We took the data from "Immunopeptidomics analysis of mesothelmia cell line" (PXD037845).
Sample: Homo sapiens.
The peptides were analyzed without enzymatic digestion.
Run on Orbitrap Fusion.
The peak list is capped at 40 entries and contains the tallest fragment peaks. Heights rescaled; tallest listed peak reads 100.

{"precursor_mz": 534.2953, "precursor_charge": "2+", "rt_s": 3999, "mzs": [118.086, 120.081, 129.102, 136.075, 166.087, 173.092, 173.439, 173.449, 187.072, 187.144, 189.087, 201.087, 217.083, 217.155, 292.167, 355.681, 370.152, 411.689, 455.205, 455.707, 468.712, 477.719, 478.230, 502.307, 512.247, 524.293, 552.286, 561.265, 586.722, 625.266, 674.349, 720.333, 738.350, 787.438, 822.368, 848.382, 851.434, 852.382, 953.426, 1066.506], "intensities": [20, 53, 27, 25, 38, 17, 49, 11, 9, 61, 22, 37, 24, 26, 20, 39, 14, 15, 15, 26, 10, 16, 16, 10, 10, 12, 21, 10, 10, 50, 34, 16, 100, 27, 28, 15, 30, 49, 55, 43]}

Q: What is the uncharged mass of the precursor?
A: It is 1066.576 Da, since (m/z − 1.00728) × 2 gives that value.

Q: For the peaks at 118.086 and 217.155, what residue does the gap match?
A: A residue mass of 99.068, that of valine (V), matches the observed gap of 99.069.

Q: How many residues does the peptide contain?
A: 9 residues in total.

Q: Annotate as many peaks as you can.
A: {"y1 +V": 118.086, "y2 +V": 217.155, "b2 +GE": 187.072, "b4 +YK": 478.230, "b5 +M(ox)": 625.266, "b6 +I": 738.350, "b7 +L": 851.434, "b5-64": 561.265, "b6-64": 674.349, "b6-18": 720.333, "b7-64": 787.438, "KM(ox)IL internal": 502.307, "YKM(ox)I internal": 552.286, "imm(Y)": 136.075}

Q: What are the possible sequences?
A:
#1 GEYKM(ox)ILVV - 0.99